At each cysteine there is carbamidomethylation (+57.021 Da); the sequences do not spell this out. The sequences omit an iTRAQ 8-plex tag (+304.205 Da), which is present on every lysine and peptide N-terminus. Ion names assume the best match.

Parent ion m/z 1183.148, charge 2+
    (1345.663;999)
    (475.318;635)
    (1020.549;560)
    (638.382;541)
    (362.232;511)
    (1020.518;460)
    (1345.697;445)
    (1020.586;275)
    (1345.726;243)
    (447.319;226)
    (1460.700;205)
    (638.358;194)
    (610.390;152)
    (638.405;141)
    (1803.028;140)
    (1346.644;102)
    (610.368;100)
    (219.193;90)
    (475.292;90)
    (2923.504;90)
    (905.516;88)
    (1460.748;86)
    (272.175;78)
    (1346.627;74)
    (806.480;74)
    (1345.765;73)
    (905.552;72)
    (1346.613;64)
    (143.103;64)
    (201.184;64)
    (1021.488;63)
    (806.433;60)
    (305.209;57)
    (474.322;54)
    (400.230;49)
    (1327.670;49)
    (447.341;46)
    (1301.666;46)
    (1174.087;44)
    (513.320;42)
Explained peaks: 272.18 y2 | 362.23 b1 | 400.23 y3 | 447.32 a2 | 475.32 b2 | 513.32 y4 | 610.39 a3 | 638.38 b3 | 806.48 b5 | 905.55 b6 | 1020.52 y9 | 1020.55 b7 | 1327.67 y12-18 | 1345.66 y12 | 1345.73 b10 | 1460.70 y13
Peptide call: GIYPAVDPLDSTSTMLQPR (prob. 99%)
Bond coverage: 10 of 18
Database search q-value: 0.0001
Neutral mass: 2364.281 Da
Order not fixed by the main ion series: P4-A5, P8-D10, S11-M15, P18-R19

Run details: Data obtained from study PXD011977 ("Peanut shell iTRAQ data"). Taxon: Arachis hypogaea. Experimental condition: run type: fraction series; material: shell; extract: high-pH reversed-phase peptide fraction; itraq channels: mixed treatment conditions. Protein digestion was performed with trypsin. The spectra were recorded on TripleTOF 5600.